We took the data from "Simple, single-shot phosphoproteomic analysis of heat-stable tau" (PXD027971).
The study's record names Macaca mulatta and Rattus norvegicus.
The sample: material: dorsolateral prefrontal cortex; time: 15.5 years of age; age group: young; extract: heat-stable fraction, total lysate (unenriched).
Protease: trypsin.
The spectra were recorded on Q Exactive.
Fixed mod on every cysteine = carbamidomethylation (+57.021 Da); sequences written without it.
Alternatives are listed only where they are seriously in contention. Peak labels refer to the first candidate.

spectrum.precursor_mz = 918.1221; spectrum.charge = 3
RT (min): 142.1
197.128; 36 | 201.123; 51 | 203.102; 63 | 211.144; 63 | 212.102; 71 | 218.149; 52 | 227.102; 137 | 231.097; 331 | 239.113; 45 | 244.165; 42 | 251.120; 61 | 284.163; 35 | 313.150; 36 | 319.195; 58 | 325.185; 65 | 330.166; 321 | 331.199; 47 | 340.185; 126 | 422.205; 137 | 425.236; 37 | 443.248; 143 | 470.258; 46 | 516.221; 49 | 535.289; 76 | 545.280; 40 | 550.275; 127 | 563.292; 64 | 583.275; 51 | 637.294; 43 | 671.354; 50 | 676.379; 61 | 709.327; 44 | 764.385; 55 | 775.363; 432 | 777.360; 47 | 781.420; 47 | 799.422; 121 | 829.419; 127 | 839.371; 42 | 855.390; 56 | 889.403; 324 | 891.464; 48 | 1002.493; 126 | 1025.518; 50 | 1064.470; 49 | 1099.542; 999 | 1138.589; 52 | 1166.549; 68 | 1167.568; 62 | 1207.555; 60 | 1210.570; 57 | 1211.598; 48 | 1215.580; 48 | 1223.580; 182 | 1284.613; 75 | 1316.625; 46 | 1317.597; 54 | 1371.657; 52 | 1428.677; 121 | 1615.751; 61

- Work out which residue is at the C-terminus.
  Lysine (K)

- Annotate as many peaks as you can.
  244.17: y2; 331.20: y3; 775.36: y7; 889.40: y8; 1002.49: y9; 1099.54: y10; 550.28: y10++; 1284.61: y12; 1371.66: y13; 1428.68: y14; 231.10: b2; 330.17: b3; 443.25: b4; 671.35: b6; 799.42: b7; 1025.52: b9; 1138.59: b10; 1210.57: y11-NH3; 425.24: b4-H2O; 781.42: b7-H2O; 203.10: a2; 211.14: internal-PI; 212.10: internal-NP; 227.10: internal-PE; 325.19: internal-PIN; 340.19: internal-PEI; 470.26: internal-LLDQ

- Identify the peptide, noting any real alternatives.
  - TEVLLDQPEIWGSGQPINPSMESPK - firm

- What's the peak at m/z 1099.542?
  Assignment for m/z 1099.542: y10, i.e. the last 10 residues (PINPSMESPK), charge 1+.

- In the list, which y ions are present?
  y2, y3, y7, y8, y9, y10, y12, y13 and y14.